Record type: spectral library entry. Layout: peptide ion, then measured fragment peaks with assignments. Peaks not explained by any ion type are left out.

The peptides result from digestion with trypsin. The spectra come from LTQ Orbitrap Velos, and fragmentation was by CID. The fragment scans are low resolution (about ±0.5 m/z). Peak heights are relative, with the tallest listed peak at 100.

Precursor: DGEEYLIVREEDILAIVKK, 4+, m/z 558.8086
284.06   4 b3-H2O+
302.09   3 b3+
438.90   3 y11+++
471.89   11 y12+++
509.52   17 y13+++
547.31   25 y14+++
601.72   59 y15+++
638.74   20 y16-H2O+++ or y16-NH3+++
644.73   100 y16+++
681.79   11 y17-H2O+++ or y17-NH3+++
687.75   39 y17+++
707.30   3 b6+
725.03   2 b12++
763.81   2 y13++
P(correct): 99%